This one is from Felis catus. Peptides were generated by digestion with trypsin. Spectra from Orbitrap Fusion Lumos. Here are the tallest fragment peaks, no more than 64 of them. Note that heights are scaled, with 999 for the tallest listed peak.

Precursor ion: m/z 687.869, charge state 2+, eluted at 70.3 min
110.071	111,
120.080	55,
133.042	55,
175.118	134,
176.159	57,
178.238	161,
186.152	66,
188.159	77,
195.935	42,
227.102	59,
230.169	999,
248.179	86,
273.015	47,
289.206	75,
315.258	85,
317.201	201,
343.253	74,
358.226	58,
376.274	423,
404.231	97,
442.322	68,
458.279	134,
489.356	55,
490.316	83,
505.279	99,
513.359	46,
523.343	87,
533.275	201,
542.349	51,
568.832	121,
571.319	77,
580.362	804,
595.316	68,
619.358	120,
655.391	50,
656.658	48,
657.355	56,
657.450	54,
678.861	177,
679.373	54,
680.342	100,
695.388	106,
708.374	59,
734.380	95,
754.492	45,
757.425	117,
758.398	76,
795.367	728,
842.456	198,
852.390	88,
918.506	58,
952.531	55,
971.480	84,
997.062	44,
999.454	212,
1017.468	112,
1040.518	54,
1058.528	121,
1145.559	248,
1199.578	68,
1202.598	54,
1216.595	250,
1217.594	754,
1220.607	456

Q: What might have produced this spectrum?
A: [+229.1629]-SSEFDGFK[+229.1629]
Posterior probability: 0.99
Alternative assignments: nothing close

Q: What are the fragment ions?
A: 376.274 y1, 523.343 y2, 580.362 y3, 695.388 y4, 842.456 y5, 1058.528 y7, 317.201 b1, 404.231 b2, 533.275 b3, 680.342 b4, 795.367 b5, 852.390 b6, 999.454 b7, 1040.518 y7-H2O, 289.206 a1, 505.279 a3, 678.861 parent-H2O(2+), 120.080 immonium F, 230.169 tag ion